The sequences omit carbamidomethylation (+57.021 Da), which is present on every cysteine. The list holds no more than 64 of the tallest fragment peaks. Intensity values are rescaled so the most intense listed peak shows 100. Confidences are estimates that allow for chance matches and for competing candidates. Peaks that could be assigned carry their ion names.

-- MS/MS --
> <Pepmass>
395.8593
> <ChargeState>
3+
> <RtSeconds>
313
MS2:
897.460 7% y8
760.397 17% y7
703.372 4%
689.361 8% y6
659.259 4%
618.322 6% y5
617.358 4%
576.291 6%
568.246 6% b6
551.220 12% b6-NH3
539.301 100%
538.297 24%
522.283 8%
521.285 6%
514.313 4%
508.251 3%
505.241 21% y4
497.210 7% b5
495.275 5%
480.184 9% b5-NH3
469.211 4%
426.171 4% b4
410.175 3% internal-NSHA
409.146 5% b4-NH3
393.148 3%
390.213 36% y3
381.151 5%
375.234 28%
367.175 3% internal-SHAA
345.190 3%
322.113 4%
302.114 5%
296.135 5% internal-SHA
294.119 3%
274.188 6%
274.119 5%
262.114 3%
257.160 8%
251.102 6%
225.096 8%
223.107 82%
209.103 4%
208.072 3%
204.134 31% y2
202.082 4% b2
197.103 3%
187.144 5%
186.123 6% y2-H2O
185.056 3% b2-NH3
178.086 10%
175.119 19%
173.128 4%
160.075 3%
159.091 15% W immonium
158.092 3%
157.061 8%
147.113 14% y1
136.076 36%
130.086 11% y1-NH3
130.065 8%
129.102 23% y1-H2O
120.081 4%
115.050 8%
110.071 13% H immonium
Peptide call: SNSHAAIDWGK (very strong)
Modifications: none
Formula: C51H76N16O17
Calculated monoisotopic mass: 1184.5574 Da
Precursor mass error: -1.1 ppm
Intensity explained: 37%
Observed mass: 1184.556 Da
Order not fixed by the main ion series: S1-N2

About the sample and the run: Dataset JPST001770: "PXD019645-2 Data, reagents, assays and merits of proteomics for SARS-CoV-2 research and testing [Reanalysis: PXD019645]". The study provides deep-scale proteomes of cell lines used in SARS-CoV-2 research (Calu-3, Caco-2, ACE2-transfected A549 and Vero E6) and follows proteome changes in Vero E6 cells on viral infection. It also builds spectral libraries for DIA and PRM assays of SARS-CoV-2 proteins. Protease for the digest: trypsin. Analysis was carried out on Orbitrap Fusion Lumos.